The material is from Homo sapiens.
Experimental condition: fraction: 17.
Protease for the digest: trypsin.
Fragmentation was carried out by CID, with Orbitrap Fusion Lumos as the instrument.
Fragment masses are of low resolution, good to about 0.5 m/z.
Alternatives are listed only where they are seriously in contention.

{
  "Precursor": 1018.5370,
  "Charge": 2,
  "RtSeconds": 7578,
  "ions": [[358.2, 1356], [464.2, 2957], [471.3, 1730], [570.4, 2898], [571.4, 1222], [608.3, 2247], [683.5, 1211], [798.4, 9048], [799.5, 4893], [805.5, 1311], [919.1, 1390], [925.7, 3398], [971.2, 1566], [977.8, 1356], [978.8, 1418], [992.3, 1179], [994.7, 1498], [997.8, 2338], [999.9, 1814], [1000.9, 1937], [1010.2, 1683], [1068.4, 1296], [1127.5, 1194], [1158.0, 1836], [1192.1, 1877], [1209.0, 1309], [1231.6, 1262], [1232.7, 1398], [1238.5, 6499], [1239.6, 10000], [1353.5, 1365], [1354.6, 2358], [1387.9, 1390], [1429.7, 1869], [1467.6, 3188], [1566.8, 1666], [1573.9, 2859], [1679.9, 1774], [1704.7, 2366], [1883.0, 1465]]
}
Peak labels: y3 +C(+57.02)ER (464.2), y6 +LID (805.5), y10 (1238.5), y11 +D (1353.5), b1 +(+229.16)-Q (358.2), b2 +L (471.3), b3 +V (570.4), b4 +I (683.5), b5 +D (798.4), b9 (1231.6), b3 iso1 (571.4), b5 iso1 (799.5)
Possible sequences:
1. (+229.16)-QLVIDGVNYLIDC(+57.02)ER, 99%
PTMs: a TMT 6/10/11-plex tag on the N-terminus and carbamidomethylation on C13
Molecular formula: C86[13C]4H147N22[15N]O28S
Theoretical neutral mass: 2035.0611 Da
Matched intensity: 37%
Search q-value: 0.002